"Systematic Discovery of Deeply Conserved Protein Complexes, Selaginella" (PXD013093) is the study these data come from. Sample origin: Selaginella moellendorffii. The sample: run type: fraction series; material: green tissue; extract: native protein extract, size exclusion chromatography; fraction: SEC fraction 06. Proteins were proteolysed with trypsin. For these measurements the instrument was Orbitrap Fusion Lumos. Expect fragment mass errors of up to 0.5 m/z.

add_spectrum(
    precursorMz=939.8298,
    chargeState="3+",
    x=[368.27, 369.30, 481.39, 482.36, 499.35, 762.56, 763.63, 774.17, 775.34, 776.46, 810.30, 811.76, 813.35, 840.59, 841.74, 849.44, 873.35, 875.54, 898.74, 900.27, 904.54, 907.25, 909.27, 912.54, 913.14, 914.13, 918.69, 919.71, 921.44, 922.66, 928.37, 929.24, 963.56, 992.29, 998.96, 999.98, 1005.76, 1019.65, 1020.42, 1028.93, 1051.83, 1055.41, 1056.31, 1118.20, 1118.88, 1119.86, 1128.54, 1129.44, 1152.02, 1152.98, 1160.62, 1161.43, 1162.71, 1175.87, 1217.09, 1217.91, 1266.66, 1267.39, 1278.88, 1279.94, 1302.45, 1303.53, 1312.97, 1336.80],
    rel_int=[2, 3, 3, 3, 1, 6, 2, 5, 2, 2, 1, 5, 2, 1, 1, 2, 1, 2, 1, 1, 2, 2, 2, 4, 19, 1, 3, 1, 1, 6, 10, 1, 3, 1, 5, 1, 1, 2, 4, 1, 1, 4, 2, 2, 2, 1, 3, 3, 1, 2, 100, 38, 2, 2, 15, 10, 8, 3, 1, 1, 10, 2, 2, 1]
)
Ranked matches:
1. QSAVIPLLDLAQQQHGGWLPVSAM[+15.9949]NK (confidence 90%)
Mods: oxidation on M24
Molecular formula: C125H201N35O37S
Monoisotopic mass: 2816.4643 Da
Precursor mass error: +1.1 ppm
Intensity explained: 15%
Bond coverage: 5 of 25
Measured neutral mass: 2816.468 Da
Order taken from the database: Q1-A3, I5-L7, D9-L19, P20-K26
Fragment matches:
ion	m/z
b4-NH3	369.30
y7	762.56
y7 M+1	763.63
y22^3+	811.76
y18^2+	998.96
b19-H2O^2+	1019.65
y19^2+	1055.41
y22^2+	1217.09
y23^2+	1266.66